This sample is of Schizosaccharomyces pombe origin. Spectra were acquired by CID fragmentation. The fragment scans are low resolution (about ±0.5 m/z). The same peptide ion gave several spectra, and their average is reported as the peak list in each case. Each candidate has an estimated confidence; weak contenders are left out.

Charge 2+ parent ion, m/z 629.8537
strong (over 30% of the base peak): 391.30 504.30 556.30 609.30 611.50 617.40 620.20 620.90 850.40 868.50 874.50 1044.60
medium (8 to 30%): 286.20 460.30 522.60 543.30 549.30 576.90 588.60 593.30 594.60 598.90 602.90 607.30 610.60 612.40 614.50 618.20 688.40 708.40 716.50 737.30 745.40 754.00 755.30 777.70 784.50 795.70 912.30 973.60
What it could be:
1) TLAVEQLLSER - 99%
Molecular formula: C54H95N15O19
Calculated mass: 1257.6929 Da
Bond coverage: 7 of 10
Protein: Factor arrest protein 11 (far11, O13665)
Species: Schizosaccharomyces pombe
Marked peaks: 391.30 (y(3)), 504.30 (y(4)), 617.40 (y(5)), 745.40 (y(6)), 874.50 (y(7)), 973.60 (y(8)), 1044.60 (y(9)), 286.20 (b(3)), 868.50 (b(8)), 620.90 (precursor-18^2)